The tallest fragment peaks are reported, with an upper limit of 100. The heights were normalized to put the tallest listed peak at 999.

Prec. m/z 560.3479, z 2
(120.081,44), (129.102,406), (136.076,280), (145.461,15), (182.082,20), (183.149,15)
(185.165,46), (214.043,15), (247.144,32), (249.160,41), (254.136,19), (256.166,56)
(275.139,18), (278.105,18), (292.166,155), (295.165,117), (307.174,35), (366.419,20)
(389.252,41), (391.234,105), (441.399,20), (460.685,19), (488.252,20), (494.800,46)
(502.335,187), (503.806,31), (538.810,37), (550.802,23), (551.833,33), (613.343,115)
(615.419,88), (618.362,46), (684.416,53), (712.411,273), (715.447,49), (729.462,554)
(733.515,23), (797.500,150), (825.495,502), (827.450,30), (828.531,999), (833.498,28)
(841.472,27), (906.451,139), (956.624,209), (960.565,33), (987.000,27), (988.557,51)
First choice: YKVNILTRL (0.99)
Mass error: +0.1 ppm; Cleavages seen: 7 of 8; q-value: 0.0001; Protein: Propionyl-CoA carboxylase alpha chain, mitochondrial (PCCA, P05165); Protein positions: 634-642; Measured neutral mass: 1118.681 Da
Peak identities: y7+ = 828.53 | y6+ = 729.46 | imm(Y) = 136.08 | y8+ = 956.62 | y4+ = 502.34 | b2+ = 292.17 | b3+ = 391.23 | y5+ = 615.42 | b5+ = 618.36 | b8++ = 494.80 | y3+ = 389.25 | parent-NH3++ = 551.83 | b4-NH3+ = 488.25 | b2-NH3+ = 275.14

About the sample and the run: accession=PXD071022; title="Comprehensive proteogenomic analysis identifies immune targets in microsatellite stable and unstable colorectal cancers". Species sampled: Homo sapiens. Prep note: protease digestion skipped. The data come from Orbitrap Ascend.